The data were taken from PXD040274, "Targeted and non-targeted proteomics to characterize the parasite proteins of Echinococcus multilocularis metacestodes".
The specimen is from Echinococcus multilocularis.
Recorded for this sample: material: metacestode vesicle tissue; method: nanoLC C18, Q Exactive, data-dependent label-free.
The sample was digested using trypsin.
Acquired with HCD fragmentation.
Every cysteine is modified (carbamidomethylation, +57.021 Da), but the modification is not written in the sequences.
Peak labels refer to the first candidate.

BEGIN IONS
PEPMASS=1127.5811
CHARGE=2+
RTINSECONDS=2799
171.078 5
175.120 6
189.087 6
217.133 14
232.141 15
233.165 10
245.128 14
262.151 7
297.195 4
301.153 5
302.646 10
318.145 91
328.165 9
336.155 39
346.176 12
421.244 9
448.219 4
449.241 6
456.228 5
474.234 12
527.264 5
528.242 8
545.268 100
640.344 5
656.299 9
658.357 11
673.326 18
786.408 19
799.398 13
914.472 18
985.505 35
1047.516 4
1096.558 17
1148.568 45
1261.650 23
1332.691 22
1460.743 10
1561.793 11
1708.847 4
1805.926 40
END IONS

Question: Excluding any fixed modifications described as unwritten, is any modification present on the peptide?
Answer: None.

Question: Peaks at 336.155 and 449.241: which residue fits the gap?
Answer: Here the gap is 113.086, a match for leucine or isoleucine (L/I) with its residue mass of 113.084.

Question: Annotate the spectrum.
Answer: y1 +R = 175.120, y2 +G = 232.141, y4 +SE = 448.219, y5 +P = 545.268, y6 +Q = 673.326, y7 +L = 786.408, y8 +Q = 914.472, y9 +A = 985.505, y10 +Y = 1148.568, y11 +L = 1261.650, y12 +A = 1332.691, y13 +Q = 1460.743, y14 +T = 1561.793, y15 +F = 1708.847, y16 +P = 1805.926, b2 +TS = 189.087, b3 +F = 336.155, b4 +I = 449.241, y5-H2O = 527.264, y5-NH3 = 528.242, y6-NH3 = 656.299, b2-H2O = 171.078, b3-H2O = 318.145, a4 = 421.244, PF-CO internal = 217.133, PF internal = 245.128, TQA internal = 301.153, PFT-H2O internal = 328.165, PFT internal = 346.176, PFTQ internal = 474.234, PFTQAL internal = 658.357

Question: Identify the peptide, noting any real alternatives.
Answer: TSFIPFTQALYAQLQPSEGR (confidence 0.99)